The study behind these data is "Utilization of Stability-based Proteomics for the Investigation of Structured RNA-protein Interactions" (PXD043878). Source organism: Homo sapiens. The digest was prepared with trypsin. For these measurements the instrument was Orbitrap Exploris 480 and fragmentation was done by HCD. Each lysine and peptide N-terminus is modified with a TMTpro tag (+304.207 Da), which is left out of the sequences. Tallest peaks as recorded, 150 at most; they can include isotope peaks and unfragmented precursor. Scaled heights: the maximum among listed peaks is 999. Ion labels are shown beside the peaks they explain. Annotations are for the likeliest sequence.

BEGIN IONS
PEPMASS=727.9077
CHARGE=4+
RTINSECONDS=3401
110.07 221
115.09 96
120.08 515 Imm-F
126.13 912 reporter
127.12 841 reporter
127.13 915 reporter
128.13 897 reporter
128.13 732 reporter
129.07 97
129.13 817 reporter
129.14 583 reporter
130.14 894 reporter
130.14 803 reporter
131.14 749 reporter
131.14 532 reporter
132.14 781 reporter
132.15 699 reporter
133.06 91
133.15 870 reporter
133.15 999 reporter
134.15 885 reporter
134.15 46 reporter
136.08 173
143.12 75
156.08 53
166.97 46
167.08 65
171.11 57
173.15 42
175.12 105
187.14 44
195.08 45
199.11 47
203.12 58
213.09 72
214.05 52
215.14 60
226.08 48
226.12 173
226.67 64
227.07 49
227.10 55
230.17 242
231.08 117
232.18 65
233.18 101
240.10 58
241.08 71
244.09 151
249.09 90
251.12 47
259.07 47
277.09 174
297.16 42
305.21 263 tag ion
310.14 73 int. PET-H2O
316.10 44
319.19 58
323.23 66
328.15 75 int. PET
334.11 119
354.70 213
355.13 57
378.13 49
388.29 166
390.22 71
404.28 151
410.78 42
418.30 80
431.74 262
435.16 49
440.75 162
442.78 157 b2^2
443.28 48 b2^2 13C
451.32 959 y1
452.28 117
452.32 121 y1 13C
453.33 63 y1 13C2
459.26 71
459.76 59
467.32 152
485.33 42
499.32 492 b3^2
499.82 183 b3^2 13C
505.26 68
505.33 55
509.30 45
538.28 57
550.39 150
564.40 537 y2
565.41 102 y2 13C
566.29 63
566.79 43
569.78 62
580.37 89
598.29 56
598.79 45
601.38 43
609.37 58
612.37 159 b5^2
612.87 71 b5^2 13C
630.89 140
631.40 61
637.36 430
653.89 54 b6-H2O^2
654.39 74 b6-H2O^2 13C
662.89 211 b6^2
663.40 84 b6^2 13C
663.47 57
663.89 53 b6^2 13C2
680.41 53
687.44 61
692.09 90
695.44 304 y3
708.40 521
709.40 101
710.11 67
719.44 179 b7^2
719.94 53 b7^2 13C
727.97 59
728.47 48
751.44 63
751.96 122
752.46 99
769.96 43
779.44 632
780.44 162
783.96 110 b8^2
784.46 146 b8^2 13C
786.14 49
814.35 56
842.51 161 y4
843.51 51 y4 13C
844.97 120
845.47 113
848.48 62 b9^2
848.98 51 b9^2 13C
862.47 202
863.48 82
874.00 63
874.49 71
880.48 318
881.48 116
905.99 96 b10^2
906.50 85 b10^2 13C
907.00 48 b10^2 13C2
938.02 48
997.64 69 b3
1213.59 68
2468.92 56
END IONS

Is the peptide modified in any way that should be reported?
Yes, the peptide has oxidation on M1.

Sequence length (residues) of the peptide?
A total of 16 residues.

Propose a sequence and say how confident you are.
M[Oxidation]KIPETLEEDQQFMLK
Match probability: 99%

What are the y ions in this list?
y1, y2, y3 and y4.